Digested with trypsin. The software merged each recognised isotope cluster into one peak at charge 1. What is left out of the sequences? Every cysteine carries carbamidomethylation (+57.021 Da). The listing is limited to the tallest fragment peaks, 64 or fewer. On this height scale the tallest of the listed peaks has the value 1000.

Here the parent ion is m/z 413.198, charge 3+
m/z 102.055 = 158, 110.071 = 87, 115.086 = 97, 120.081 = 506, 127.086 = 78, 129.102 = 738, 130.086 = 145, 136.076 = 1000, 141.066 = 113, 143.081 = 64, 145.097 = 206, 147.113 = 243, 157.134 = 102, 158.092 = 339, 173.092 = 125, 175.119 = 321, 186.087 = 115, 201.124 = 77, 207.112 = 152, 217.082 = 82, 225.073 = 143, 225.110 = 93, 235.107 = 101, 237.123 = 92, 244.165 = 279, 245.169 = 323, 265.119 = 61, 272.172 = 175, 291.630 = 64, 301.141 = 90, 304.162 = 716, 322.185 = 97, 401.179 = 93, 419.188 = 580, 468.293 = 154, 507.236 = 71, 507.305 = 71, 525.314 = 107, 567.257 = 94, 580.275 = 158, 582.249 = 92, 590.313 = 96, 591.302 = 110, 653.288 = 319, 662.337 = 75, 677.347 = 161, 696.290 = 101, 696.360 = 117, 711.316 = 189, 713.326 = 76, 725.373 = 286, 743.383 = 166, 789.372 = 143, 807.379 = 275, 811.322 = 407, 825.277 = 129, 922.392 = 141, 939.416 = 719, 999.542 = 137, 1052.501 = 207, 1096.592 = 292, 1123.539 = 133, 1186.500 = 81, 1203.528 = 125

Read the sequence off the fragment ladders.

The neutral mass is 1236.572 Da for the 3+ precursor at m/z 413.198.

From a start of water plus a proton (19.018), the y ions read from the C-terminal end:
y1 175.119: +156.101 = R
y2 304.162: +129.043 = E
y3 419.188: +115.026 = D
y4 582.249: +163.061 = Y
y5 696.290: +114.041 = N
y6 811.322: +115.032 = D
y7 939.416: +128.094 = K
y8 1052.501: +113.085 = L/I
y9 1123.539: +71.038 = A
Beyond the last y ion, up to the whole peptide (MH+): 114.04 = N

The peptide matched here is NAIKDNYDER; its mass is calculated as 1236.573 Da. These steps cannot tell L from I.

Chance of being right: 99%
Matched peaks:
102.055,immonium E
136.076,immonium Y
158.092,a2
175.119,y1
186.087,b2
291.630,y4^2+
304.162,y2
401.179,y3-H2O
419.188,y3
582.249,y4
696.290,y5
811.322,y6
922.392,y7-NH3
939.416,y7
1052.501,y8
1123.539,y9